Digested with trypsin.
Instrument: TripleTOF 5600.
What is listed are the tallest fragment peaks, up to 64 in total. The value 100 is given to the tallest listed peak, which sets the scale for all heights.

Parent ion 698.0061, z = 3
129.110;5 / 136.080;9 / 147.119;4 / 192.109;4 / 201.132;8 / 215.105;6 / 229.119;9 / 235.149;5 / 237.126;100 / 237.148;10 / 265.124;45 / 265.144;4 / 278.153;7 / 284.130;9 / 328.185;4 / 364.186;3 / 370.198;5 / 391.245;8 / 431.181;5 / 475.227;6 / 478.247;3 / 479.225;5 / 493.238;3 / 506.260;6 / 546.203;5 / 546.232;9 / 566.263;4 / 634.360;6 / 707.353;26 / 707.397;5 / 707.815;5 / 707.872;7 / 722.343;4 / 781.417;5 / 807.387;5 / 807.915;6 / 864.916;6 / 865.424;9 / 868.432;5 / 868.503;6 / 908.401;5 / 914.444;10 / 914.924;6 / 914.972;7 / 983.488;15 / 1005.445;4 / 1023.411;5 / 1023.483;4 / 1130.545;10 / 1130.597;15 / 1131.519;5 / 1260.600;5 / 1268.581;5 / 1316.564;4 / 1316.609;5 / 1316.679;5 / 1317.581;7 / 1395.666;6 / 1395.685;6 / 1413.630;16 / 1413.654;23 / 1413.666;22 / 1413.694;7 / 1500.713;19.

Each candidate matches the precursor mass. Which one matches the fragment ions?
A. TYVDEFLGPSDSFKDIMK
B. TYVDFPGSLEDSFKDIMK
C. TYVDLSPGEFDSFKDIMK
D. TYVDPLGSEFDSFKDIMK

Which one? C, TYVDLSPGEFDSFKDIMK. b and y ions with a match: 13 for A, 13 for B, 18 for C and 14 for D.

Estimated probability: 99%
Assignments: 278.153 -> y2 +MK; 391.245 -> y3 +I; 506.260 -> y4 +D; 634.360 -> y5 +K; 781.417 -> y6 +F; 868.432 -> y7 +S; 983.488 -> y8 +D; 1130.545 -> y9 +F; 1316.609 -> y11 +GE; 1413.666 -> y12 +P; 707.353 -> y12^2; 1500.713 -> y13 +S; 807.387 -> y14^2 +L; 864.916 -> y15^2 +D; 914.444 -> y16^2 +V; 265.124 -> b2 +TY; 364.186 -> b3 +V; 479.225 -> b4 +D; 1395.666 -> y12-H2O; 237.126 -> a2; 215.105 -> internal VD; 229.119 -> internal DL; 328.185 -> internal VDL; 865.424 -> y15^2 M+1